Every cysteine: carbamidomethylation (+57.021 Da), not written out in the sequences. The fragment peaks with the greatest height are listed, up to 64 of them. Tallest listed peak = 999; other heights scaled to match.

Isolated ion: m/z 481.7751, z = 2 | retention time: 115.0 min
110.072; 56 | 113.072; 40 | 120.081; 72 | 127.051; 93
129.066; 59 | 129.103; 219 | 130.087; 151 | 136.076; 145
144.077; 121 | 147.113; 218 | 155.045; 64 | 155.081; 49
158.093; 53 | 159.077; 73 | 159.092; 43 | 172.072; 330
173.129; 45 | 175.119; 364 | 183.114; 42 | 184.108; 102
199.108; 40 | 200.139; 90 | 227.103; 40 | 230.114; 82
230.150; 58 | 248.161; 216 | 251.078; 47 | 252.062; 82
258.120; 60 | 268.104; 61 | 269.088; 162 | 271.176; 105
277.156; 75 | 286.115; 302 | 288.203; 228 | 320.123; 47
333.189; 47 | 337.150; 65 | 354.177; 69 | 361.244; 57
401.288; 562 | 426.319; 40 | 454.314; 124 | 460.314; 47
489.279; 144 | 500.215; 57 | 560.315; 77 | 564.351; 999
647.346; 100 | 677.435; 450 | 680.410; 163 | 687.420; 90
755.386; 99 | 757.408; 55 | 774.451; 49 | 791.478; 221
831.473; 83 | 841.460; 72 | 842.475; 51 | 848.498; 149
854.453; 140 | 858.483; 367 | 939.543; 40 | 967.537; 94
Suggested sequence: NGNIYILR (0.85); else NGNIYLIR (0.15)
The sequence fits with Ile and with Leu.
Modified residues: none
Share of listed intensity explained: 54%
Backbone bonds with an ion: 7 of 7
Ions assigned (first sequence): 564.351 (y4) | 401.288 (y3) | 677.435 (y5) | 175.119 (y1) | 172.072 (b2) | 286.115 (b3) | 288.203 (y2) | 791.478 (y6) | 269.088 (b3-17) | 848.498 (y7) | 136.076 (immonium Y) | 144.077 (a2) | 271.176 (y2-17) | 831.473 (y7-17) | 277.156 (int IY) | 155.045 (b2-17) | 268.104 (b3-18) | 258.120 (a3) | 158.093 (y1-17) | 774.451 (y6-17)

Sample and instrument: Taxonomy: Homo sapiens. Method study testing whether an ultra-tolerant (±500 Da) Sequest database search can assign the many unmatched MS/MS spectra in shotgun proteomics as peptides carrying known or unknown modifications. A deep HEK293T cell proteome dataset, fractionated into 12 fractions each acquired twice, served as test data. The proteins underwent trypsin digestion. How were the ions fragmented? By HCD.